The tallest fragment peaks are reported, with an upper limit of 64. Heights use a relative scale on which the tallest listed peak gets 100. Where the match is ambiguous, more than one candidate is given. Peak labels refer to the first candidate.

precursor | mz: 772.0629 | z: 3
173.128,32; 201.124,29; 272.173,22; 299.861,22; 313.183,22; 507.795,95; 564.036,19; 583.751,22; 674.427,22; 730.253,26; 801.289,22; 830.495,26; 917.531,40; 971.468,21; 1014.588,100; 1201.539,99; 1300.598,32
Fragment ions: 173.128 is internal SL-CO | 201.124 is internal SL | 507.795 is y10++ | 971.468 is b18++ | 1014.588 is y10 | 1201.539 is b10 | 1300.598 is b11
Peptide matches:
1. SYDQATM(+15.99)KLM(+15.99)VASLGSEPLIK (60%)
Neutral mass: 2313.167 Da

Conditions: This one is from Mus musculus. Digested with trypsin. Setup: Orbitrap Exploris 480, HCD.